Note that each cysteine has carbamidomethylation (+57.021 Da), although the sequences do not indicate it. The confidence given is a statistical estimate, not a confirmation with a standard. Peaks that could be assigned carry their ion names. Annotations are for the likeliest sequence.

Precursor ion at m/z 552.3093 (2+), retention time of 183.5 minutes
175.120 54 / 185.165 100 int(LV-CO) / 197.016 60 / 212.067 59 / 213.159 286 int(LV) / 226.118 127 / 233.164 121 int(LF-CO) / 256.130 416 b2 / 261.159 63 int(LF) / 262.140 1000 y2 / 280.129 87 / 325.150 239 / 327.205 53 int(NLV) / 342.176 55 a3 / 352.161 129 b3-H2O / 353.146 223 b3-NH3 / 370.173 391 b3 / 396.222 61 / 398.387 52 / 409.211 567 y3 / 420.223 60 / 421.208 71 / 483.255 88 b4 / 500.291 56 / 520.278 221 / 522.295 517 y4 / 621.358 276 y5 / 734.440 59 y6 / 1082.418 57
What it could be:
#1 [Formyl]-LNNLVLFDK, 0.85
#2 other, 0.15
Modified residues: formylation on the N-terminus; Calculated monoisotopic mass: 1102.6023 Da; Precursor error: +1.6 ppm; Cleavages seen: 6 of 8; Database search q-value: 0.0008; Species: Mus musculus; Order not shown by the fragments: L1-N2, D8-K9

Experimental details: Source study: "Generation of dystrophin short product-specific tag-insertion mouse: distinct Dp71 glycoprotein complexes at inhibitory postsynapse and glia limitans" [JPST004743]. Organism: Mus musculus. The protease used was trypsin. Run on Q Exactive, fragmented with HCD.